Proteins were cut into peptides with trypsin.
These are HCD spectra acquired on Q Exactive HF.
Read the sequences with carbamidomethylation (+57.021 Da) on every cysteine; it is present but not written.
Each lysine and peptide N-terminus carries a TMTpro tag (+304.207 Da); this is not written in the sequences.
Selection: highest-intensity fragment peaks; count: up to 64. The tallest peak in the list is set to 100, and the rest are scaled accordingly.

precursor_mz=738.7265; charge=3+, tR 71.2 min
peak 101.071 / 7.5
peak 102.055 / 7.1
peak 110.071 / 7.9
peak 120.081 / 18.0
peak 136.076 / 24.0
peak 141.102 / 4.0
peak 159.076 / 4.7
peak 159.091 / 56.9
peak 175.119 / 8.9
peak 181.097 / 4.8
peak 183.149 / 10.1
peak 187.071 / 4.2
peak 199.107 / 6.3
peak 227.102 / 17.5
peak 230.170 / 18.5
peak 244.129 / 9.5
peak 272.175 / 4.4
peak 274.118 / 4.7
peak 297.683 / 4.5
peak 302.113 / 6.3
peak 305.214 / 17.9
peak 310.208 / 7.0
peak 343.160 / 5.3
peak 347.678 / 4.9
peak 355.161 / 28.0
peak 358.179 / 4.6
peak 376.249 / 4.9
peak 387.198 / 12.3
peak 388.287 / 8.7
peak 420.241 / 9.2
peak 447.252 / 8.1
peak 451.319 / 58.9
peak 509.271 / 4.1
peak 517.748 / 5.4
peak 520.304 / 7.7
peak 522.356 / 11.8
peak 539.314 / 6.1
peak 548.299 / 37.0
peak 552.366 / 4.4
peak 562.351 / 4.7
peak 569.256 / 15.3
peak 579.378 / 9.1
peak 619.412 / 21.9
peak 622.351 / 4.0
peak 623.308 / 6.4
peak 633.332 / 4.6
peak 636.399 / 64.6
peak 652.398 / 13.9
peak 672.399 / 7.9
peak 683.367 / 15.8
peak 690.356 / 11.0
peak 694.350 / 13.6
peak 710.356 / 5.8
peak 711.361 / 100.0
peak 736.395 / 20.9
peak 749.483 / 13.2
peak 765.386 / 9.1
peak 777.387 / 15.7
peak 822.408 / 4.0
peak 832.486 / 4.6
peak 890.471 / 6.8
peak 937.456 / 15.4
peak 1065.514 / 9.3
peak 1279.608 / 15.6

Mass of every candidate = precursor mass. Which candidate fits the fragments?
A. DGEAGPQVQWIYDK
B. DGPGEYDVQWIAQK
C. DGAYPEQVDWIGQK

C, which is DGAYPEQVDWIGQK.

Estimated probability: 0.99
Peaks accounted for: 451.32 [y(1)] | 579.38 [y(2)] | 636.40 [y(3)] | 749.48 [y(4)] | 420.24 [b(1)] | 548.30 [b(3)] | 711.36 [b(4)] | 937.46 [b(6)] | 1065.51 [b(7)] | 1279.61 [b(9)] | 562.35 [y(2)-NH3] | 520.30 [a(3)] | 683.37 [a(4)] | 199.11 [int(PE-CO)] | 227.10 [int(PE)] | 274.12 [int(DW-CO)] | 302.11 [int(DW)] | 343.16 [int(QVD)] | 355.16 [int(PEQ)] | 569.26 [int(PEQVD)] | 101.07 [Q immonium] | 102.06 [E immonium] | 136.08 [Y immonium] | 159.09 [W immonium] | 305.21 [cleaved tag]